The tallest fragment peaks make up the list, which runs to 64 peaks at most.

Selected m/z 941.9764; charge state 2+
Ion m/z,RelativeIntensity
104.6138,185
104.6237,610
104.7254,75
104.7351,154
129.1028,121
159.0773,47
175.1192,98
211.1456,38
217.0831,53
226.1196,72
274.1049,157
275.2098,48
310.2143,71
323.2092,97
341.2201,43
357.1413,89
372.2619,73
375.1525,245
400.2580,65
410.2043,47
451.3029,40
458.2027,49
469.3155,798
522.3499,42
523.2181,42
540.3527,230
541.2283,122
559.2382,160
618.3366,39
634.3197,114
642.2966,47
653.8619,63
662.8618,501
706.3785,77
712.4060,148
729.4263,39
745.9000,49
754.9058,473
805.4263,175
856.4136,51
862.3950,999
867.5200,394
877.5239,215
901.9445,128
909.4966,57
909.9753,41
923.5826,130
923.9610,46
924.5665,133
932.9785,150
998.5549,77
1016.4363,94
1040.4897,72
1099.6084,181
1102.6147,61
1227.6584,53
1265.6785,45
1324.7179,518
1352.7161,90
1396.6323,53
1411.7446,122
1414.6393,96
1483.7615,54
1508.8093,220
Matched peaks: y1-H2O (129.1028); b2 (159.0773); int. DT (217.0831); int. PQ (226.1196); b3 (274.1049); y2 (275.2098); int. PPK (323.2092); b4-H2O (357.1413); y3 (372.2619); b4 (375.1525); int. PSPQ (410.2043); y4-H2O (451.3029); y4 (469.3155); y5 (540.3527); b6-H2O (541.2283); b6 (559.2382); int. PSPQTM (642.2966); y12-H2O++ (653.8619); y12++ (662.8618); y13++ (706.3785); y14-H2O++ (745.9000); y14++ (754.9058); y15++ (805.4263); y8 (867.5200); p-H2O++ (932.9785); y9 (998.5549); b10 (1016.4363); y10 (1099.6084); y11 (1227.6584); y12 (1324.7179); b14-H2O (1396.6323); y13 (1411.7446); b14 (1414.6393); y14 (1508.8093)
Plausible peptides:
- TGDTPSPQTMPMVAPPKK [99%]
PTMs: none
Monoisotopic mass: 1881.9329 Da
Precursor error: +2.9 ppm
Explained intensity: 59%
Backbone bonds with an ion: 13 of 17
Species: Nitratidesulfovibrio vulgaris
Order not shown by the fragments: T1-G2, P11-V13

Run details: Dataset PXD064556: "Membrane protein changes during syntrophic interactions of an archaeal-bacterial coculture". Species listed for the study: Nitratidesulfovibrio vulgaris str. Hildenborough and Methanococcus maripaludis S2. Sample details: material: whole cells; medium: CCMA medium, anaerobic, 37 °C; time: stationary phase. Digest: trypsin. Peptides were fragmented with HCD and the spectra were recorded on Orbitrap Exploris 480.